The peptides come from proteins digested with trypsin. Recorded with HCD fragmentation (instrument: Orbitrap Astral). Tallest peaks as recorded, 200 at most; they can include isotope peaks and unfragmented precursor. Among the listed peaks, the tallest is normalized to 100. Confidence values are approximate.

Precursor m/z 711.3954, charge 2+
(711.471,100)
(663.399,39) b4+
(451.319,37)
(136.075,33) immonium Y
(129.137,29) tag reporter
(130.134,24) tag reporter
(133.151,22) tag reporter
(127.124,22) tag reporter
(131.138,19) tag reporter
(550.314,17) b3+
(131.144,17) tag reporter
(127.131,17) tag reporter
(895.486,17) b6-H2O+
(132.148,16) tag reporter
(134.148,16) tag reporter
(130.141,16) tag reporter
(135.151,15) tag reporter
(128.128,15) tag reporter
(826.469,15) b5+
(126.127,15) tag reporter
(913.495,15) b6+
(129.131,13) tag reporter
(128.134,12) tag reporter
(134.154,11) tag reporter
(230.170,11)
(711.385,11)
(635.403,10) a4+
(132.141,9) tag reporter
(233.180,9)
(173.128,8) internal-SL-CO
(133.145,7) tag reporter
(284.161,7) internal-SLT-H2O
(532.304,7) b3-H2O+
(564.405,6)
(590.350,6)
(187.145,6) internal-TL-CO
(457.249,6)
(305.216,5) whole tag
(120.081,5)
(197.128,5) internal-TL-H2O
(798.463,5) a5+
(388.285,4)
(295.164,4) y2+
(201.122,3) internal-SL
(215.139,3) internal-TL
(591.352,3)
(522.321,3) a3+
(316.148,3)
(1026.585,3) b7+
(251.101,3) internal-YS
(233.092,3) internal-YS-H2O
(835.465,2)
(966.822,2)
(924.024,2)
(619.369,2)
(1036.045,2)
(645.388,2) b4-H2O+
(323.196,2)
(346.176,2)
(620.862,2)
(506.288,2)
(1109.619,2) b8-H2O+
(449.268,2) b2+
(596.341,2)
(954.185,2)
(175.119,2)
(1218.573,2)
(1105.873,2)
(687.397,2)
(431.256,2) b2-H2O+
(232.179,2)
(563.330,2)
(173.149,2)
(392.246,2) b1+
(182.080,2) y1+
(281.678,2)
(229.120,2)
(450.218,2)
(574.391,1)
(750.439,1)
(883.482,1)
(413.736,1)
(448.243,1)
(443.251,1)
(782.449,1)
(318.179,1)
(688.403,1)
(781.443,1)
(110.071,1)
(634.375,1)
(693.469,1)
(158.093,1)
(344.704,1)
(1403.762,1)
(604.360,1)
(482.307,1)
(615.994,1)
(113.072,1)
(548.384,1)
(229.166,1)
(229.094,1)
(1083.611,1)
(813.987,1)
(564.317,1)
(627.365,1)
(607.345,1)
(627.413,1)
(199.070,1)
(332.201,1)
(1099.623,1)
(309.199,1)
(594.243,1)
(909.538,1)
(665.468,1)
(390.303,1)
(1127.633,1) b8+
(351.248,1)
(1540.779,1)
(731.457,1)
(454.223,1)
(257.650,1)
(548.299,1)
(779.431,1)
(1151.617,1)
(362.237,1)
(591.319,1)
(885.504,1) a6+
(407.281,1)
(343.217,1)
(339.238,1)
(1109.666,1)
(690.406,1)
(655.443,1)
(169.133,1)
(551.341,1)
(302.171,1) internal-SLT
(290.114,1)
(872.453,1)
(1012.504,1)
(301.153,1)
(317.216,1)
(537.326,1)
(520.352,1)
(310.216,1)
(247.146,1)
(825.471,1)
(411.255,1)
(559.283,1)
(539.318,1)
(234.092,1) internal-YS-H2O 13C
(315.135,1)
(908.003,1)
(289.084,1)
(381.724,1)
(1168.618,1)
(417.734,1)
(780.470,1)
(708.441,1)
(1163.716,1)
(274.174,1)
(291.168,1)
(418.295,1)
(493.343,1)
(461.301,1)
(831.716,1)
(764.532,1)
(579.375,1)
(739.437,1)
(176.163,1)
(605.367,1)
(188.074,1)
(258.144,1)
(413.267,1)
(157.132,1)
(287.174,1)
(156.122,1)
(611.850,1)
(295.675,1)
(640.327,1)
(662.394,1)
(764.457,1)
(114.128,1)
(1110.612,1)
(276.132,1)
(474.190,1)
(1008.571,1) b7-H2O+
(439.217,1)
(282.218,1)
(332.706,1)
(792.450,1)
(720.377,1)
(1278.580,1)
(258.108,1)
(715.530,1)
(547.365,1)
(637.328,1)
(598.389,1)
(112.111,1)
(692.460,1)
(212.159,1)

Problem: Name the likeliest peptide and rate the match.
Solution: [TMTpro]-SGTLYSLTLY, probability 99%

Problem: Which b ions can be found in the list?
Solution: b1, b2, b3, b4, b5, b6, b7 and b8.

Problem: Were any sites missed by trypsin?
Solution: None present.